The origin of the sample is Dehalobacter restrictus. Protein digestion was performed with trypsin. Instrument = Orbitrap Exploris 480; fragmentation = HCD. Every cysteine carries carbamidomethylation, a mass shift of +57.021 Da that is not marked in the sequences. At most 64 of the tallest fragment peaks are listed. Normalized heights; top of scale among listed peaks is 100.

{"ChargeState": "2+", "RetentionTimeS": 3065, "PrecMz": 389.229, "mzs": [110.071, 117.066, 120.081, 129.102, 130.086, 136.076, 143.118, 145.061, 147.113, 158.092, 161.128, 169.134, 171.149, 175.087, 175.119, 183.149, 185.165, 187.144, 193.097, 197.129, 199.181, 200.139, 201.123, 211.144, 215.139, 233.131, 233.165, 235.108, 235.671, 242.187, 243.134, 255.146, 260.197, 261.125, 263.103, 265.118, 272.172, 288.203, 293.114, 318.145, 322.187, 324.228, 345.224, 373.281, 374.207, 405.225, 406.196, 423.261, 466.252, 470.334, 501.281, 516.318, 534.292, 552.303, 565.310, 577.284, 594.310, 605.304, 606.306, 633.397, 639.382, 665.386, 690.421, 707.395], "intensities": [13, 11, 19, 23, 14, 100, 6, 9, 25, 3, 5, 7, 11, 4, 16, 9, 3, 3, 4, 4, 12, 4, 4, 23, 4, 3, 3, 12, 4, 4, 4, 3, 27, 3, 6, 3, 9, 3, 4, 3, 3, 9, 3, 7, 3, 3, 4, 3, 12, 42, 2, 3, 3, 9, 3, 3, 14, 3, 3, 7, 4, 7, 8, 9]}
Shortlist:
#1 SGYPLLK (secure, 99%)
Bonds covered: 6 of 6 | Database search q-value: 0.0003 | From protein: Hydroxymethylpyrimidine/phosphomethylpyrimidine kinase (thiD, A0A857DEW5) | Residues: 110-116 | Organism: Dehalobacter restrictus | Observed mass: 776.443 Da | Order taken from the database: none
Annotated peaks:
| m/z | ion |
|---|---|
| 136.08 | imm Y |
| 470.33 | y4 |
| 260.20 | y2 |
| 147.11 | y1 |
| 129.10 | y1-H2O |
| 211.14 | internal PL |
| 130.09 | y1-NH3 |
| 117.07 | a2 |
| 324.23 | internal PLL |
| 183.15 | internal PL-CO |
| 145.06 | b2 |
| 690.42 | y6 |
| 633.40 | y5 |
| 373.28 | y3 |
| 242.19 | y2-H2O |
| 235.67 | y4^2 |
| 374.21 | internal YPL |
| 261.13 | internal YP |
| 318.15 | internal GYP |